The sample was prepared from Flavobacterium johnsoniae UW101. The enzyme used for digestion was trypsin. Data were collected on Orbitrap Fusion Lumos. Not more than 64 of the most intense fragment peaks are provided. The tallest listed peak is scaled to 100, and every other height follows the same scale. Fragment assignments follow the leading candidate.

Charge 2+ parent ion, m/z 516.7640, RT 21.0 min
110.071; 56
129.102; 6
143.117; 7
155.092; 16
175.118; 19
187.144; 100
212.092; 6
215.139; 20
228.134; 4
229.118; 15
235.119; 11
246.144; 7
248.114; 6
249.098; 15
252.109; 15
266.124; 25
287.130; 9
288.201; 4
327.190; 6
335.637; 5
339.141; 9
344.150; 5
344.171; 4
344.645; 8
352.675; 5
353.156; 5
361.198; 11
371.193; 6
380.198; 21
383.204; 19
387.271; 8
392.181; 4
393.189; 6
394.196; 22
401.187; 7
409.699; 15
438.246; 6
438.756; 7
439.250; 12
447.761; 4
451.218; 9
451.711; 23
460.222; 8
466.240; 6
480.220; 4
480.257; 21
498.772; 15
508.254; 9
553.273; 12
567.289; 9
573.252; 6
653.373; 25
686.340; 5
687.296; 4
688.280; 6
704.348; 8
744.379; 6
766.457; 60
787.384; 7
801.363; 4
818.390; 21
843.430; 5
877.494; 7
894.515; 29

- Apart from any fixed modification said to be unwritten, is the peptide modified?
  The answer is no.

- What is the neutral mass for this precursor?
  1031.513 Da. Working: subtract the proton mass 1.00728 from the m/z, then multiply by 2.

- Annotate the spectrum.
  - y2, 246.144
- y3, 383.204
- y4, 480.257
- y5, 567.289
- y6, 704.348
- y6^2+, 352.675
- y7, 818.390
- y7^2+, 409.699
- b2, 215.139
- b4, 466.240
- b5, 553.273
- b7, 787.384
- b7^2+, 394.196
- b8^2+, 451.218
- y2-18, 228.134
- y2-17, 229.118
- y6-18, 686.340
- y7-17, 801.363
- y7-17^2+, 401.187
- a2, 187.144
- a4, 438.246
- prec-17^2+, 508.254
- internal-PH, 235.119
- internal-NH, 252.109
- internal-NHS, 339.141
- imm. H, 110.071

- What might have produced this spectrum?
  TINHSPHNL, probability 0.99

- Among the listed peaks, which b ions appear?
  b2, b4, b5, b7 and b8.

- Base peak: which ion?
  m/z 187.144 corresponds to a2, i.e. the first 2 residues (TI), charge 1+, minus CO.

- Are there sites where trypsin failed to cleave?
  No missed sites.

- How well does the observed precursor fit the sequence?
  Calc. m/z 516.7647, error -1.3 ppm.